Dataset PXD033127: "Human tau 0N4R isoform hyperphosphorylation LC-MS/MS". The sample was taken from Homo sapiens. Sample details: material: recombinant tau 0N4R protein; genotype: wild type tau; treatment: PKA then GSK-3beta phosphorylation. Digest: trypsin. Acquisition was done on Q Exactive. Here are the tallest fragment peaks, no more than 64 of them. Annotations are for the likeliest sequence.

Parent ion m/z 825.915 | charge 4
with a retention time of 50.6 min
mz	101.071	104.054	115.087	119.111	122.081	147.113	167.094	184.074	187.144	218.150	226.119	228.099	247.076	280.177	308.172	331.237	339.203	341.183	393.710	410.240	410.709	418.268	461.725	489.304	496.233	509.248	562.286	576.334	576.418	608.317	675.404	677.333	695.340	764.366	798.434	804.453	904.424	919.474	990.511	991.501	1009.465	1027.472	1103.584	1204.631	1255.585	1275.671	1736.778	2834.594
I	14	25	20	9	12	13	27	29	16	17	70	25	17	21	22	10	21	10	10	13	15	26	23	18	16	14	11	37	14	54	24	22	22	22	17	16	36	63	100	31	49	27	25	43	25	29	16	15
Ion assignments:
mz,ion
990.511,y10
226.119,int PQ
919.474,y9
608.317,b5
1009.465,b10-H2O
1204.631,y12
576.334,y6
1275.671,y13
1027.472,b10
167.094,a1
418.268,y4
104.054,M immonium
1255.585,b12
1103.584,y11
675.404,y7
461.725,b9-H2O++
308.172,b2
764.366,b7-H2O
695.340,b6
677.333,b6-H2O
339.203,int PQL
280.177,a2
489.304,y5
798.434,y16-H2O++
247.076,int DM
218.150,y2
804.453,y8
509.248,b4
101.071,Q immonium
410.240,int PQLA
147.113,y1
331.237,y3
Sequences that fit: {"(cam)-HLSNVSSTGSIDMVDSPQLATLADEVSASLAK": "45%", "H(cam)LSNVSSTGSIDMVDSPQLATLADEVSASLAK": "25%", "something else": "30%"}
The doubt is over which residue is modified.